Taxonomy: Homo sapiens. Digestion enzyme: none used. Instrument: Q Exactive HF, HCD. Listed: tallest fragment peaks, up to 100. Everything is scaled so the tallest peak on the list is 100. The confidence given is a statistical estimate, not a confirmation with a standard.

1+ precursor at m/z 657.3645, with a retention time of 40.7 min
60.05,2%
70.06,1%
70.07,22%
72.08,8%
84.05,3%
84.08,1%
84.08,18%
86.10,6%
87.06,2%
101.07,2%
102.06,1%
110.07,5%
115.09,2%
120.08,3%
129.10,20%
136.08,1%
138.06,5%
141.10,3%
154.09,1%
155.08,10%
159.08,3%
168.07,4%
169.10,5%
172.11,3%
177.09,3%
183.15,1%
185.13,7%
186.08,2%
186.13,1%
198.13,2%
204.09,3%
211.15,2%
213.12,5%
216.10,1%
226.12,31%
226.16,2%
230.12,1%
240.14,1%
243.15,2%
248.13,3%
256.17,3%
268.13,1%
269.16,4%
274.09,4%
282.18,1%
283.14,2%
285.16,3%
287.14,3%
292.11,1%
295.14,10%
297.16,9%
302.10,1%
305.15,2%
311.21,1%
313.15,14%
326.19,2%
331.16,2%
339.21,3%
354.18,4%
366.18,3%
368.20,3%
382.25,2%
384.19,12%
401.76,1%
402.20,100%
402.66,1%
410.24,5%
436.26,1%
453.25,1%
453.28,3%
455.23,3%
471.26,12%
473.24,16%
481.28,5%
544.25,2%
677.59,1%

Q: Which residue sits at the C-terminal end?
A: A, that is, alanine.

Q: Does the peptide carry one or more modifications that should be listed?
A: No, none.

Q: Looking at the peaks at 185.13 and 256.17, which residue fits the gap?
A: Between the peaks lies a gap of 71.04, matching alanine (A), for which the residue mass is 71.04.

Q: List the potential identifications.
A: LAAPGASA [95%]

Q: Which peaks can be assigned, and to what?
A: 60.05 imm S, 70.06 imm P, 86.10 imm L/I, 159.08 y2-H2O, 177.09 y2, 185.13 b2, 216.10 internal GAS, 226.12 internal APG, 230.12 y3-H2O, 240.14 internal AAP, 248.13 y3, 256.17 b3, 287.14 y4-H2O, 297.16 internal AAPG, 305.15 y4, 313.15 internal PGAS, 382.25 a5, 384.19 y5-H2O, 402.20 y5, 410.24 b5, 453.28 a6, 455.23 y6-H2O, 473.24 y6, 481.28 b6